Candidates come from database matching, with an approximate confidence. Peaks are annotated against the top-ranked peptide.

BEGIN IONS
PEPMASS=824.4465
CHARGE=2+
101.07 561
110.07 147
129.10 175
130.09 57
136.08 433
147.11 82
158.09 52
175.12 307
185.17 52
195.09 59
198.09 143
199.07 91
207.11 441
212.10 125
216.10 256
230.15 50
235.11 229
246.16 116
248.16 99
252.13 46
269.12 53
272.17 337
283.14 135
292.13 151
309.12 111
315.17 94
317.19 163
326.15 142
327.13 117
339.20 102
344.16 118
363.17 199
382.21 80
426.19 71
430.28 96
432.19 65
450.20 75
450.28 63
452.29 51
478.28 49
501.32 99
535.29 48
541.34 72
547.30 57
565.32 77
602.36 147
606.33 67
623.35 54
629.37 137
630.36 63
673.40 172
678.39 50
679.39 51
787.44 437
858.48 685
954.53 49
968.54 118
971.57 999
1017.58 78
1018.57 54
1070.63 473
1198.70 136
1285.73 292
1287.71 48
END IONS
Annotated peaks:
175.12: y(1)
246.16: y(2)
317.19: y(3)
430.28: y(4)
501.32: y(5)
602.36: y(6)
673.40: y(7)
787.44: y(8)
858.48: y(9)
971.57: y(10)
1070.63: y(11)
1198.70: y(12)
1285.73: y(13)
235.11: b(2)
363.17: b(3)
450.20: b(4)
158.09: y(1)-NH3
954.53: y(10)-NH3
432.19: b(4)-H2O
207.11: a(2)
198.09: internal-QS-H2O
216.10: internal-QS
292.13: internal-YQ
315.17: internal-SQV
326.15: internal-QSQ-H2O
344.16: internal-QSQ
101.07: immonium Q
136.08: immonium Y
What it could be: {"AYQSQVLANATALAAR": "secure, 99%"}
PTMs: none
Molecular formula: C71H118N22O23
Calculated mass: 1646.8740 Da
Error: +2.7 ppm
Cleavages seen: 14 of 15
From protein: Putative serine hydroxymethyltransferase, mitochondrial (cbs-2, Q7S5N8)
Protein positions: 373-388
Protein's organism: Neurospora crassa
Neutral mass: 1646.878 Da
Residues whose order the peaks leave open: A1-Y2

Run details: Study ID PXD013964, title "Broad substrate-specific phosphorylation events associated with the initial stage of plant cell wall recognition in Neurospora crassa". organism=Neurospora crassa. Sample details: strain: FGSC 2489; genotype: wild type; medium: Vogel's salts, pre-grown on 2% sucrose; treatment: D-xylose; dose: 2 mM; time: 2 minute. Proteins were proteolysed with trypsin. Acquisition was done on Q Exactive.